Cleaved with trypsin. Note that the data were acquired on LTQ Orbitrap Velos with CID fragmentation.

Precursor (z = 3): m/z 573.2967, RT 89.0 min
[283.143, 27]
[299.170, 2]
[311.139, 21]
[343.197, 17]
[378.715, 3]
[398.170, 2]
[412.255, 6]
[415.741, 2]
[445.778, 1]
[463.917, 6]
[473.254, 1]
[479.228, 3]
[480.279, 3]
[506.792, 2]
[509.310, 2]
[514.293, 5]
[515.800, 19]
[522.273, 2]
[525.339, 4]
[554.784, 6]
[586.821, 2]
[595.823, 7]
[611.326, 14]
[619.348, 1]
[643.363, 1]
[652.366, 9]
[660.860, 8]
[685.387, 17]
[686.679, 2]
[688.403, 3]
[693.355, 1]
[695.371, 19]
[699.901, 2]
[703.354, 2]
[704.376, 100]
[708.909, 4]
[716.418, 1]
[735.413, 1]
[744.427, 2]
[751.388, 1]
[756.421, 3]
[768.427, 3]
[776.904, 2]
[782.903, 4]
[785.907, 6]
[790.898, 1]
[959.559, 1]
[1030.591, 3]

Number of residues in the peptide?
A total of 14 residues.

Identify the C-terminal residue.
Lysine (K).

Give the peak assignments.
ion	m/z
a_2+	283.143
b_2+	311.139
b_3+	398.170
y_7++	415.741
y_8++	473.254
b_4-H2O+	479.228
y_9++	554.784
y_10++	611.326
y_11++	660.860
y_12-H2O++	695.371
y_12++	704.376
y_13-H2O++	776.904
y_13++	785.907

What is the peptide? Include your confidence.
FYSVIYDAIEDVRK (high, 99%)

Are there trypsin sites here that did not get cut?
1 missed, following R13.

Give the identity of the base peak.
The peak at m/z 704.376 is y_12++: the last 12 residues (SVIYDAIEDVRK), charge 2+.

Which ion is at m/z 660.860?
What appears at m/z 660.860 is y_11++, namely the last 11 residues (VIYDAIEDVRK), charge 2+.

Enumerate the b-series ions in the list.
b2 and b3.